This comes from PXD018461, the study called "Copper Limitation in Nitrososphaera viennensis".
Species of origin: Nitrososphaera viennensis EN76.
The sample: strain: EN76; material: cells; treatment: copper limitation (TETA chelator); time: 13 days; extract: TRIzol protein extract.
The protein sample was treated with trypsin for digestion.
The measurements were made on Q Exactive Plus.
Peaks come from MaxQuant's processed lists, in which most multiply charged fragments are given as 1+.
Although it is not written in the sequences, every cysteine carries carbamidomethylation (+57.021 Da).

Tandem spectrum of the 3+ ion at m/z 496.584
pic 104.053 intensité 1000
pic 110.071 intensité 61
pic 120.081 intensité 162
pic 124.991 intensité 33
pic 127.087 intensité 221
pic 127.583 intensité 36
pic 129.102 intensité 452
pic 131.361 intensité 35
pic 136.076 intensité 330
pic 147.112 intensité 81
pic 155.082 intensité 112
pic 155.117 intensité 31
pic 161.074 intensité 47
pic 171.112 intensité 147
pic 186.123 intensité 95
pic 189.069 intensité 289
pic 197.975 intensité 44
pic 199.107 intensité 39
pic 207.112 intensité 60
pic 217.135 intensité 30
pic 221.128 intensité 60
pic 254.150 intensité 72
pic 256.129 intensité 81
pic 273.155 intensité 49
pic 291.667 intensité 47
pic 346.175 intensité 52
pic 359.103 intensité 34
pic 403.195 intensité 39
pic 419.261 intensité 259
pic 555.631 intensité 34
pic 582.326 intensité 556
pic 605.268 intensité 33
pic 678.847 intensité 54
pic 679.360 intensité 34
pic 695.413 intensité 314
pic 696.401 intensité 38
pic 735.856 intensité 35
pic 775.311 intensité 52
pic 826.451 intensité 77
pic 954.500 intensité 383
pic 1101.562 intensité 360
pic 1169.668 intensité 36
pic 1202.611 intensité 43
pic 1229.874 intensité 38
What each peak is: 147.11 (y1), 419.26 (y4), 582.33 (y5), 291.67 (y5(2+)), 695.41 (y6), 826.45 (y7), 954.50 (y9), 1101.56 (y10), 1202.61 (y11), 678.85 (y13(2+)), 189.07 (b2), 129.10 (y1-H2O), 161.07 (a2), 127.09 (internal GP-CO), 155.08 (internal GP), 171.11 (internal PT-CO), 186.12 (internal GK), 199.11 (internal PT), 256.13 (internal GPT), 273.16 (internal SGK), 346.18 (internal PTF), 403.20 (internal GPTF), 104.05 (M immonium), 120.08 (F immonium), 136.08 (Y immonium)
Proposed sequence: MGPTFGAMLYSGKK [99%]
Modifications: none
Chemical formula: C67H106N16O18S2
Theoretical neutral mass: 1486.7312 Da
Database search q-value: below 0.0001
From protein: Thiamine thiazole synthase (thi4, A0A060HED3)
Residues: 236-249
Taxon: Nitrososphaera viennensis
Measured neutral mass: 1486.730 Da
Order not fixed by the main ion series: G6-A7, S11-K13